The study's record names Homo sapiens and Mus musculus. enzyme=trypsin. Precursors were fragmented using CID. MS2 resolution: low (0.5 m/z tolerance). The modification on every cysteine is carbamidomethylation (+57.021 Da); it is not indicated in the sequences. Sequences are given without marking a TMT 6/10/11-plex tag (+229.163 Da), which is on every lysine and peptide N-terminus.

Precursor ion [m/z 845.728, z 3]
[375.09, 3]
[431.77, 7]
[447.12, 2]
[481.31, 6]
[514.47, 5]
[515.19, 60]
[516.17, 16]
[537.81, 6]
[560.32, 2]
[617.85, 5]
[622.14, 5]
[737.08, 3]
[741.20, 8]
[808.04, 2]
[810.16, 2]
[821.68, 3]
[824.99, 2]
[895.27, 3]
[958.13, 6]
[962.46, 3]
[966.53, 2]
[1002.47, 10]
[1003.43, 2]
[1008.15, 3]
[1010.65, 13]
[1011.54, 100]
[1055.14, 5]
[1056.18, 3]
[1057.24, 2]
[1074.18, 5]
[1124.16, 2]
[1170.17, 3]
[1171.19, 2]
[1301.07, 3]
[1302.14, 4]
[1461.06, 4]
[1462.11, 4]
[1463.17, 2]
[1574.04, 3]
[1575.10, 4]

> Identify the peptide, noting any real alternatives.
IGDPHLVICMDCSADTMTNR, 99%

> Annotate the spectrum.
* 622.14 = y5+
* 737.08 = y6+
* 808.04 = y7+
* 895.27 = y8+
* 1055.14 = y9+
* 1170.17 = y10+
* 1301.07 = y11+
* 962.46 = y16++
* 1010.65 = y17++
* 515.19 = b3+
* 375.09 = b5++
* 431.77 = b6++
* 481.31 = b7++
* 537.81 = b8++
* 617.85 = b9++
* 741.20 = b11++
* 1002.47 = y17-NH3++
* 516.17 = b3+ M+1
* 1056.18 = y9+ M+1
* 1171.19 = y10+ M+1

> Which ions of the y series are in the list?
y5, y6, y7, y8, y9, y10, y11, y16 and y17.

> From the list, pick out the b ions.
b3, b5, b6, b7, b8, b9 and b11.

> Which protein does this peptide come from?
Adenylate kinase isoenzyme 5 (Ak5, Q920P5, Mus musculus), residues 477 to 496.